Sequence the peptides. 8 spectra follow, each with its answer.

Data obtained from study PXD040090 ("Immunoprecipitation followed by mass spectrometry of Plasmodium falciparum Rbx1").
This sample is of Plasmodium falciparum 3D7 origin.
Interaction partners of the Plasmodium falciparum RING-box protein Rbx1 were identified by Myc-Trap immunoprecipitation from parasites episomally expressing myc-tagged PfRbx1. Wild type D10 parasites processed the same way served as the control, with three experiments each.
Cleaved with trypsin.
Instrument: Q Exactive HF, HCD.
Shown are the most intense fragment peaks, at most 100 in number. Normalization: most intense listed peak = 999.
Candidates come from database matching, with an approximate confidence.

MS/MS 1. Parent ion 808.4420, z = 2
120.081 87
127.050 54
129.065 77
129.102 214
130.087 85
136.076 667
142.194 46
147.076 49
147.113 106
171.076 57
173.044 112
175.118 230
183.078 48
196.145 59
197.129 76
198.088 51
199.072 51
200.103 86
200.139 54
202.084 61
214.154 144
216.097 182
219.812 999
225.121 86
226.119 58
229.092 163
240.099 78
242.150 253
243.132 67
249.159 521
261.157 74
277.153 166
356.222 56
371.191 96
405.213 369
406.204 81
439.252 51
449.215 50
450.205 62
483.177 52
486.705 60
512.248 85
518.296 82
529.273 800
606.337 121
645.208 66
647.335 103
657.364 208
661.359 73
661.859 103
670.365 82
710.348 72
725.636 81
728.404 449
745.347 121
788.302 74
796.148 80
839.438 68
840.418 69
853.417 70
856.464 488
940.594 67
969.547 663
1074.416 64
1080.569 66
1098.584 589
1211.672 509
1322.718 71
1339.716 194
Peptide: YLQLELQAKPQER
ID confidence: 0.99
Annotated peaks:
- 175.118: y1
- 529.273: y4
- 657.364: y5
- 728.404: y6
- 856.464: y7
- 969.547: y8
- 1098.584: y9
- 1211.672: y10
- 606.337: y10++
- 1339.716: y11
- 670.365: y11++
- 277.153: b2
- 405.213: b3
- 518.296: b4
- 647.335: b5
- 512.248: y4-NH3
- 839.438: y7-NH3
- 1080.569: y9-H2O
- 1322.718: y11-NH3
- 661.359: y11-H2O++
- 661.859: y11-NH3++
- 249.159: a2
- 200.103: internal QA
- 200.139: internal AK
- 214.154: internal LQ-CO
- 225.121: internal LE-H2O
- 226.119: internal PQ
- 242.150: internal LQ
- 243.132: internal LE
- 371.191: internal QLE
- 136.076: imm. Y

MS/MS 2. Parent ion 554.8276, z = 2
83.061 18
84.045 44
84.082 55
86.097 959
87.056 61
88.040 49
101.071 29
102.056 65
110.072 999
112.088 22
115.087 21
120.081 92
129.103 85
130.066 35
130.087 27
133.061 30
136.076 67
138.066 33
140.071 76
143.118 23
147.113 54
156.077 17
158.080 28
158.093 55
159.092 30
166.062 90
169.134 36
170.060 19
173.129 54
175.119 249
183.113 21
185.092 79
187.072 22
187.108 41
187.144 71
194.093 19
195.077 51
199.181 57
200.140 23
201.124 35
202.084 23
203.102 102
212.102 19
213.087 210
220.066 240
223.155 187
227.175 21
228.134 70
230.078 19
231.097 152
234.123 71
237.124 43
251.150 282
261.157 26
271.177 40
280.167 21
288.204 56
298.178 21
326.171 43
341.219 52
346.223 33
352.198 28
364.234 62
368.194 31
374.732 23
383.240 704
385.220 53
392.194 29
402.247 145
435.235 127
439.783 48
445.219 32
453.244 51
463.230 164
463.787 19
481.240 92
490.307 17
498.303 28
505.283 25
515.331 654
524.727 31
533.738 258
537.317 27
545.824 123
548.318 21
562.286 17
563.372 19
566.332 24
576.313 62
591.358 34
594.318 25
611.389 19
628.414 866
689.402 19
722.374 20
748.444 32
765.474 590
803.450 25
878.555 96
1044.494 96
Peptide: ETIHLLNIR
ID confidence: 0.99
Annotated peaks:
- 175.119: y1
- 288.204: y2
- 402.247: y3
- 515.331: y4
- 628.414: y5
- 765.474: y6
- 383.240: y6++
- 878.555: y7
- 439.783: y7++
- 490.307: y8++
- 231.097: b2
- 481.240: b4
- 158.093: y1-NH3
- 271.177: y2-NH3
- 385.220: y3-NH3
- 498.303: y4-NH3
- 611.389: y5-NH3
- 748.444: y6-NH3
- 213.087: b2-H2O
- 326.171: b3-H2O
- 463.230: b4-H2O
- 576.313: b5-H2O
- 689.402: b6-H2O
- 102.056: a1
- 203.102: a2
- 453.244: a4
- 545.824: parent-H2O++
- 199.181: internal LL-CO
- 200.140: internal LN-CO
- 223.155: internal IH-CO
- 227.175: internal LL
- 228.134: internal LN
- 251.150: internal IH
- 341.219: internal LLN
- 352.198: internal TIH
- 364.234: internal IHL
- 84.045: imm. E-H2O
- 86.097: imm. L/I
- 87.056: imm. N
- 110.072: imm. H
- 112.088: imm. R-NH3

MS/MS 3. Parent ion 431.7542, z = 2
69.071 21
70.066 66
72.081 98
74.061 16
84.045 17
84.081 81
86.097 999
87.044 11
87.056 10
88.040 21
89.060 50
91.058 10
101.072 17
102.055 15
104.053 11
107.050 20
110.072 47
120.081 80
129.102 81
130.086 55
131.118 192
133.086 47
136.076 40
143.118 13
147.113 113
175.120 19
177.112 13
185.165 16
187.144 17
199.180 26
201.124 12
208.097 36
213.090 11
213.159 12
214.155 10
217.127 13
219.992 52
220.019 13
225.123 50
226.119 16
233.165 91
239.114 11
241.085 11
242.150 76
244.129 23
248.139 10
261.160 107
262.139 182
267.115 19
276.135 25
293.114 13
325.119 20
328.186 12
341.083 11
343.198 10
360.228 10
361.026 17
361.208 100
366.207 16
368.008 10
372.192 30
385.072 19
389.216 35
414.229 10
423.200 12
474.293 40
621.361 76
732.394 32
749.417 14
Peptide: LQFLVDK
ID confidence: 0.99
Annotated peaks:
- 147.113: y1
- 262.139: y2
- 361.208: y3
- 474.293: y4
- 621.361: y5
- 749.417: y6
- 242.150: b2
- 389.216: b3
- 129.102: y1-H2O
- 130.086: y1-NH3
- 244.129: y2-H2O
- 343.198: y3-H2O
- 732.394: y6-NH3
- 366.207: y6-H2O++
- 225.123: b2-NH3
- 372.192: b3-NH3
- 214.155: a2
- 185.165: internal LV-CO
- 213.159: internal LV
- 233.165: internal FL-CO
- 248.139: internal QF-CO
- 261.160: internal FL
- 276.135: internal QF
- 328.186: internal LVD
- 360.228: internal FLV
- 72.081: imm. V
- 84.045: imm. Q-NH3
- 84.081: imm. K-NH3
- 86.097: imm. L/I
- 88.040: imm. D
- 101.072: imm. Q
- 120.081: imm. F

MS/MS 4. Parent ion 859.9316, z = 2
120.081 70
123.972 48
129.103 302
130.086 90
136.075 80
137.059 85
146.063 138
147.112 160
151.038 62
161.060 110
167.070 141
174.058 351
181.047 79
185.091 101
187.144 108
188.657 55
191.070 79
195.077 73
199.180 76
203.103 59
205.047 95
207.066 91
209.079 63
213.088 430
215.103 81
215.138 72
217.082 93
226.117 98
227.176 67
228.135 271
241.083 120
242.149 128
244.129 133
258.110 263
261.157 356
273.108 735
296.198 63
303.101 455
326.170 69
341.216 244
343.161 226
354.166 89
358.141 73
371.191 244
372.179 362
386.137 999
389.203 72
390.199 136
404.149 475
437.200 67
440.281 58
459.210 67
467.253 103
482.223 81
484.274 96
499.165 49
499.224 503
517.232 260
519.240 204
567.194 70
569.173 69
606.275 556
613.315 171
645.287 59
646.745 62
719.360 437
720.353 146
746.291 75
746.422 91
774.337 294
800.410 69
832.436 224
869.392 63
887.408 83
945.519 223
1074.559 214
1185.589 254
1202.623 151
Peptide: [+42.0106]-METIQELILSEENK
ID confidence: 0.99
Annotated peaks:
- 147.112: y1
- 261.157: y2
- 390.199: y3
- 519.240: y4
- 606.275: y5
- 719.360: y6
- 832.436: y7
- 945.519: y8
- 1074.559: y9
- 1202.623: y10
- 174.058: b1
- 303.101: b2
- 404.149: b3
- 517.232: b4
- 645.287: b5
- 774.337: b6
- 887.408: b7
- 129.103: y1-H2O
- 130.086: y1-NH3
- 244.129: y2-NH3
- 1185.589: y10-NH3
- 386.137: b3-H2O
- 499.224: b4-H2O
- 869.392: b7-H2O
- 146.063: a1
- 187.144: internal TI-CO
- 199.180: internal LI-CO
- 215.138: internal TI
- 217.082: internal SE
- 227.176: internal LI
- 242.149: internal IQ
- 258.110: internal QE
- 371.191: internal IQE
- 459.210: internal LSEE
- 484.274: internal IQEL

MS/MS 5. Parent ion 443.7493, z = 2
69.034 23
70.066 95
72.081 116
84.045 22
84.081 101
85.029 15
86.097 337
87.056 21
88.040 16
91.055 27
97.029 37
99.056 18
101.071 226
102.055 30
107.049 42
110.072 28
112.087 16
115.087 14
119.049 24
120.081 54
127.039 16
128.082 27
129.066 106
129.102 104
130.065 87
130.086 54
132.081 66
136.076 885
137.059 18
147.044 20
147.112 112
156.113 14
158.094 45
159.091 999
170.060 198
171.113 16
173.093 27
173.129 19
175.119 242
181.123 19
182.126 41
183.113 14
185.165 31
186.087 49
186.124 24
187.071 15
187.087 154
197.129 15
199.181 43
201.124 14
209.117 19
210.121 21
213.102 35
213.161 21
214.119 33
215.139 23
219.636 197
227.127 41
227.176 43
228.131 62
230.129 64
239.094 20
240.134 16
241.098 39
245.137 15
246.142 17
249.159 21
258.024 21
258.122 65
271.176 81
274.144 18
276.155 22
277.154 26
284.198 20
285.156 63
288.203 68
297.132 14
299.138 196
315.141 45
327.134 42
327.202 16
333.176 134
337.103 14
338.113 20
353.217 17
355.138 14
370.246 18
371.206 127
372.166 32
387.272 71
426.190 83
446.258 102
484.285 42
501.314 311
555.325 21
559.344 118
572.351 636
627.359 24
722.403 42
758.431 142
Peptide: GAWANVIR
ID confidence: 0.99
Annotated peaks:
- 175.119: y1
- 288.203: y2
- 387.272: y3
- 501.314: y4
- 572.351: y5
- 758.431: y6
- 129.066: b2
- 315.141: b3
- 158.094: y1-NH3
- 271.176: y2-NH3
- 370.246: y3-NH3
- 484.285: y4-NH3
- 555.325: y5-NH3
- 371.206: y6-NH3++
- 297.132: b3-H2O
- 101.071: a2
- 185.165: internal VI-CO
- 186.087: internal AN
- 186.124: internal NV-CO
- 213.161: internal VI
- 214.119: internal NV
- 230.129: internal AW-CO
- 258.122: internal AW
- 285.156: internal ANV
- 327.202: internal NVI
- 372.166: internal WAN
- 72.081: imm. V
- 86.097: imm. L/I
- 87.056: imm. N
- 112.087: imm. R-NH3
- 159.091: imm. W

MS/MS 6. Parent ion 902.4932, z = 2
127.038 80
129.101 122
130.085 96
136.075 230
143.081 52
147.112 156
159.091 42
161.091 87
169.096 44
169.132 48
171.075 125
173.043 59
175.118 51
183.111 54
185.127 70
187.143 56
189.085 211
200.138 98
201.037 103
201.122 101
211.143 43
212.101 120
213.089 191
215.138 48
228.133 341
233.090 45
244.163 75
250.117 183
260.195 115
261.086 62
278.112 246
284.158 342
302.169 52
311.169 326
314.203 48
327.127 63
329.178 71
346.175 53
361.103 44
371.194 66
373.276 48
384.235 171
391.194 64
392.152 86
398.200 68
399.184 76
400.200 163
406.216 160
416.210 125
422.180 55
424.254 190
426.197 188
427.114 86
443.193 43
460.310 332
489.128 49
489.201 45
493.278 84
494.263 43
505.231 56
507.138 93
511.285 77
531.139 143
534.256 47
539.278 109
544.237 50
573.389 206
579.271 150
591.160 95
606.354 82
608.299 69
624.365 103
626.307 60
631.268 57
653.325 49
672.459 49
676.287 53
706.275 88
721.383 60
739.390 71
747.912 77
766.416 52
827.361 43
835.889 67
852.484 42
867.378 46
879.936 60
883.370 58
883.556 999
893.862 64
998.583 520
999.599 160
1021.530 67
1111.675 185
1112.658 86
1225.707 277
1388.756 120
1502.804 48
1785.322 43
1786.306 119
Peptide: STLNYNIDPNVISLLK
ID confidence: 0.99
Annotated peaks:
- 147.112: y1
- 260.195: y2
- 373.276: y3
- 460.310: y4
- 573.389: y5
- 672.459: y6
- 883.556: y8
- 998.583: y9
- 1111.675: y10
- 1225.707: y11
- 1388.756: y12
- 1502.804: y13
- 189.085: b2
- 302.169: b3
- 416.210: b4
- 579.271: b5
- 129.101: y1-H2O
- 130.085: y1-NH3
- 171.075: b2-H2O
- 284.158: b3-H2O
- 398.200: b4-H2O
- 399.184: b4-NH3
- 676.287: b6-NH3
- 161.091: a2
- 183.111: internal IS-H2O
- 187.143: internal TL-CO
- 200.138: internal LN-CO
- 201.122: internal IS
- 212.101: internal PN
- 215.138: internal TL
- 228.133: internal LN
- 250.117: internal NY-CO
- 278.112: internal NY
- 311.169: internal PNV
- 314.203: internal ISL
- 327.127: internal DPN
- 329.178: internal TLN
- 391.194: internal LNY
- 392.152: internal NYN
- 424.254: internal PNVI
- 426.197: internal DPNV
- 511.285: internal PNVIS
- 624.365: internal PNVISL
- 136.075: imm. Y

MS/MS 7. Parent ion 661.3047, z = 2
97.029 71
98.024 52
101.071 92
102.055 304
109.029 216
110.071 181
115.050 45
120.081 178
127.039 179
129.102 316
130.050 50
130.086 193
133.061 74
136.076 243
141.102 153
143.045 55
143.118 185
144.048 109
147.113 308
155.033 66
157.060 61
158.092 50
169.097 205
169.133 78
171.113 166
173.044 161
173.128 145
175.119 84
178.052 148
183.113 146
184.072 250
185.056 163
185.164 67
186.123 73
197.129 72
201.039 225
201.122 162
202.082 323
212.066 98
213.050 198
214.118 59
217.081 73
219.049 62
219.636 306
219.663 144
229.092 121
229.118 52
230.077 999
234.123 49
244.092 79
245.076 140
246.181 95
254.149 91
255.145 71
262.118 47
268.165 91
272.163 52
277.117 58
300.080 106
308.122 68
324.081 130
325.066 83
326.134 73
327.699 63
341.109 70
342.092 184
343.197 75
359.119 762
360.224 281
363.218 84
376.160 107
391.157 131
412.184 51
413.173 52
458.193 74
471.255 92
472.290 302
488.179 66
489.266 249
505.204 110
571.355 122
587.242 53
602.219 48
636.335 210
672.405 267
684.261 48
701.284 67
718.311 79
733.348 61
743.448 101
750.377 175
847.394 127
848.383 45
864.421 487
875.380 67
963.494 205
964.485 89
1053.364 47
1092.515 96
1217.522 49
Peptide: NDEVNNFENVK
ID confidence: 0.99
Annotated peaks:
- 147.113: y1
- 246.181: y2
- 360.224: y3
- 489.266: y4
- 636.335: y5
- 750.377: y6
- 864.421: y7
- 963.494: y8
- 230.077: b2
- 359.119: b3
- 458.193: b4
- 129.102: y1-H2O
- 130.086: y1-NH3
- 343.197: y3-NH3
- 471.255: y4-H2O
- 733.348: y6-NH3
- 847.394: y7-NH3
- 212.066: b2-H2O
- 213.050: b2-NH3
- 341.109: b3-H2O
- 342.092: b3-NH3
- 202.082: a2
- 376.160: internal NNF
- 505.204: internal NNFE
- 102.055: imm. E
- 120.081: imm. F

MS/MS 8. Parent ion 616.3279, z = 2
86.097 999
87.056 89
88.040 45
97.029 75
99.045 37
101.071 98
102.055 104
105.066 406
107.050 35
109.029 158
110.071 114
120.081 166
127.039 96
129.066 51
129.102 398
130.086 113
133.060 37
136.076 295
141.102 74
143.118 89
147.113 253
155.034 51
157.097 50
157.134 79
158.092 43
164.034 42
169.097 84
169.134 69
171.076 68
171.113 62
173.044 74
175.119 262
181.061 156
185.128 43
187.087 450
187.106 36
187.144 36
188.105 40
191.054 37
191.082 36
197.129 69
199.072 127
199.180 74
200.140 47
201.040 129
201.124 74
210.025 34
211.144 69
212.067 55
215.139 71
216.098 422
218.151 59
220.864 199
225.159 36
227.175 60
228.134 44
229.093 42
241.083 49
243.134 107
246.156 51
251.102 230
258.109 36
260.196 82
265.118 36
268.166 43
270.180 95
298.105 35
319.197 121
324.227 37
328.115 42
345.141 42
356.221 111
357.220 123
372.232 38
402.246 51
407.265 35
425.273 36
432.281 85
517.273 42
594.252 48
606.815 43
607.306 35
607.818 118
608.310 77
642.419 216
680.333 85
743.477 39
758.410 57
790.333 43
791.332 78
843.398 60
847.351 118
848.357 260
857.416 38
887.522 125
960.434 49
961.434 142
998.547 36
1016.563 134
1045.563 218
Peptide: SQEGSTPLLTAK
ID confidence: 0.99
Annotated peaks:
- 147.113: y1
- 218.151: y2
- 319.197: y3
- 432.281: y4
- 642.419: y6
- 372.232: y7++
- 887.522: y9
- 1016.563: y10
- 216.098: b2
- 345.141: b3
- 129.102: y1-H2O
- 130.086: y1-NH3
- 200.140: y2-H2O
- 201.124: y2-NH3
- 998.547: y10-H2O
- 199.072: b2-NH3
- 328.115: b3-NH3
- 188.105: a2
- 607.818: parent-NH3++
- 324.227: internal PLL
- 425.273: internal TPLL
- 86.097: imm. L/I
- 101.071: imm. Q
- 102.055: imm. E